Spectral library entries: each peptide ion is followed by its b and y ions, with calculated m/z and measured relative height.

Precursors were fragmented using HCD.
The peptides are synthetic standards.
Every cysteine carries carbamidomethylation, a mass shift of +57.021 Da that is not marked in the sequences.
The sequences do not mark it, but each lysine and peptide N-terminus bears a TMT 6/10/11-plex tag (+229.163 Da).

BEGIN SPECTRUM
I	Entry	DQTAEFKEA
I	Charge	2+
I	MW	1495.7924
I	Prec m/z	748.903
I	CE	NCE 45
345.1971:999 = b1
473.2557:180 = b2
574.3034:160 = b3
576.3555:90 = y3
645.3405:120 = b4
723.4238:80 = y4
774.3831:180 = b5
852.4664:40 = y5
921.4515:40 = b6
923.5035:30 = y6
1024.5513:20 = y7
END SPECTRUM

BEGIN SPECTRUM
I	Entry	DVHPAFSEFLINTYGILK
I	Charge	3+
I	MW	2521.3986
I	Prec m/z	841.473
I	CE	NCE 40
291.1659:200 = b3++
339.6923:90 = b4++
345.1971:160 = b1
375.2108:579 = b5++
376.2757:729 = y1
444.2656:260 = b2
448.7450:330 = b6++
489.3598:509 = y2
492.2610:150 = b7++
556.7823:529 = b8++
581.3245:999 = b3
602.4438:110 = y3
630.3165:390 = b9++
659.4653:440 = y4
678.3773:30 = b4
686.8586:90 = b10++
749.4144:150 = b5
800.4221:40 = b12++
822.5287:180 = y5
896.4828:60 = b6
923.5764:110 = y6
983.5148:50 = b7
1037.6193:170 = y7
1112.5574:70 = b8
1150.7034:50 = y8
1259.6259:60 = b9
1372.7098:40 = b10
END SPECTRUM

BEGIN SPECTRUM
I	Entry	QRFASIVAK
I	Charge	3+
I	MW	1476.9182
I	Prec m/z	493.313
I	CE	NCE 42
120.0811:210 = F immonium
257.6686:210 = b2++
330.2363:40 = y4++
331.2028:40 = b3++
358.2288:110 = b1
366.7213:70 = b4++
376.2757:639 = y1
410.2374:380 = b5++
447.3128:999 = y2
466.7794:230 = b6++
514.3299:50 = b2
516.3136:170 = b7++
546.3813:579 = y3
551.8322:60 = b8++
659.4653:90 = y4
661.3983:390 = b3
732.4354:30 = b4
746.4974:100 = y5
817.5345:40 = y6
819.4675:120 = b5
932.5515:100 = b6
964.6029:40 = y7
1031.6199:80 = b7
1102.6571:30 = b8
END SPECTRUM

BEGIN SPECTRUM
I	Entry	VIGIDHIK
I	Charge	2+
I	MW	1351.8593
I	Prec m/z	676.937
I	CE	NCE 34
329.2386:619 = b1
371.2265:10 = y4++
376.2757:699 = y1
432.7607:40 = b6++
442.3227:330 = b2
456.2792:40 = y6++
489.3598:310 = y2
499.3441:220 = b3
512.8213:170 = y7++
612.4282:160 = b4
626.4187:989 = y3
727.4551:999 = b5
741.4457:220 = y4
854.5297:60 = y5
864.5141:310 = b6
911.5512:390 = y6
977.5981:170 = b7
1024.6353:450 = y7
END SPECTRUM

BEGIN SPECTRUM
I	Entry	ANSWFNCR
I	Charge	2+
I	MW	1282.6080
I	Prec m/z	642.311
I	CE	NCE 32
175.1190:999 = y1
301.2073:350 = b1
335.1496:110 = y2
415.2502:260 = b2
449.1925:110 = y3
502.2823:440 = b3
596.2609:100 = y4
688.3616:759 = b4
782.3403:130 = y5
835.4300:599 = b5
869.3723:250 = y6
949.4730:450 = b6
983.4152:460 = y7
1109.5035:290 = b7
END SPECTRUM

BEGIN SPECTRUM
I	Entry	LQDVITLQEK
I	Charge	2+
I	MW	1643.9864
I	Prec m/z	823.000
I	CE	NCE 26
343.2543:500 = b1
376.2757:749 = y1
471.3128:250 = b2
586.3398:999 = b3
633.3769:250 = y3
685.4082:250 = b4
798.4922:500 = b5
847.5087:500 = y5
960.5927:500 = y6
1059.6611:749 = y7
1269.7252:250 = b9
1302.7467:250 = y9
END SPECTRUM

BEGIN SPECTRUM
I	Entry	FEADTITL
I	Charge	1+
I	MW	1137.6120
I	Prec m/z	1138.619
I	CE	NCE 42
233.1496:30 = y2
377.2386:669 = b1
506.2812:739 = b2
577.3184:180 = b3
692.3453:999 = b4
793.3929:100 = b5
END SPECTRUM

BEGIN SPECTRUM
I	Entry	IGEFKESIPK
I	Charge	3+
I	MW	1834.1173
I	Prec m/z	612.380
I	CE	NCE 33
237.1679:30 = y2++
343.2543:280 = b1
376.2757:70 = y1
400.2757:40 = b2
473.3285:999 = y2
517.3259:150 = b5++
529.3184:180 = b3
580.3762:90 = y6++
581.8472:400 = b6++
586.4125:80 = y3
625.3633:509 = b7++
653.9104:280 = y7++
673.4446:170 = y4
676.3867:30 = b4
681.9053:839 = b8++
718.4317:60 = y8++
746.9424:629 = y9++
802.4872:70 = y5
END SPECTRUM

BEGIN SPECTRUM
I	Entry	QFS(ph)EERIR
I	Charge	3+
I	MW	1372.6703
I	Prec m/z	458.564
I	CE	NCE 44
120.0811:999 = F immonium
175.1190:849 = y1
222.6557:290 = y3++
287.1770:799 = y4++
288.2030:470 = y2
351.6983:30 = y5++
358.2288:919 = b1
444.3041:40 = y3
505.2972:130 = b2
573.3467:40 = y4
702.3893:10 = y5
END SPECTRUM

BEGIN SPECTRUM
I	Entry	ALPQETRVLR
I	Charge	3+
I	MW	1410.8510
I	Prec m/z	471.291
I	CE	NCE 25
175.1190:200 = y1
288.2030:20 = y2
301.2073:70 = b1
322.7137:999 = y5++
387.2714:40 = y3
414.2914:330 = b2
499.7907:70 = y8++
513.3007:60 = b7++
556.3328:40 = y9++
562.8349:40 = b8++
619.3770:220 = b9++
639.4027:60 = b4
768.4453:300 = b5
END SPECTRUM

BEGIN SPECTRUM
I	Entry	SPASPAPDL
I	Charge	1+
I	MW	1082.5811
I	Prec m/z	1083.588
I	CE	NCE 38
247.1288:60 = y2
317.2022:999 = b1
344.1816:939 = y3
414.2550:50 = b2
415.2187:100 = y4
485.2921:569 = b3
512.2715:130 = y5
572.3242:759 = b4
599.3035:40 = y6
669.3769:50 = b5
740.4140:180 = b6
767.3934:40 = y8
952.4937:60 = b8
END SPECTRUM